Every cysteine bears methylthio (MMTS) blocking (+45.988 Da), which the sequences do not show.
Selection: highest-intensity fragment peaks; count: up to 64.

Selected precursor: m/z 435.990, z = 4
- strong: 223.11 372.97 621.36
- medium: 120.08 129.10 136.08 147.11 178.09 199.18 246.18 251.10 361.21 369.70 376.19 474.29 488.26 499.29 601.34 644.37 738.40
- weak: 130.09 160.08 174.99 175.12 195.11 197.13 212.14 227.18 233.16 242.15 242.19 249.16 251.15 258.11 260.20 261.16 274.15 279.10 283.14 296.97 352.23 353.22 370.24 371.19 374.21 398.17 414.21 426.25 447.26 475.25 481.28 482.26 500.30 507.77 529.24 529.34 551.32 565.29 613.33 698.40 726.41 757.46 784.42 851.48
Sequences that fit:
  KLQELDYIHLNAQR [0.99]
Mods: none; Molecular formula: C77H125N23O23; Share of listed intensity explained: 23%; Backbone bonds with an ion: 11 of 13; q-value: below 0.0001; Source protein: Mitofusin FZO1 (FZO1, P38297); Measured neutral mass: 1739.931 Da; Residues the ladder does not order: K1-L2, A12-Q13
Peak identities:
m/z 175.12: y1
m/z 374.21: y3
m/z 488.26: y4
m/z 601.34: y5
m/z 738.40: y6
m/z 369.70: y6²⁺
m/z 851.48: y7
m/z 426.25: y7²⁺
m/z 507.77: y8²⁺
m/z 565.29: y9²⁺
m/z 242.19: b2
m/z 370.24: b3
m/z 499.29: b4
m/z 352.23: b3-H2O
m/z 353.22: b3-NH3
m/z 481.28: b4-H2O
m/z 482.26: b4-NH3
m/z 371.19: int(LQE)
m/z 414.21: int(YIH)
m/z 529.24: int(DYIH)
m/z 136.08: Imm-Y

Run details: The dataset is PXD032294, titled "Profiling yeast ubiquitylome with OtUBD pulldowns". The sample was taken from Saccharomyces cerevisiae. Experimental condition: material: whole cell lysate, affinity pulldown eluate; medium: YPD; time: mid-exponential phase. enzyme=trypsin. The experiment used Q Exactive as its mass spectrometer.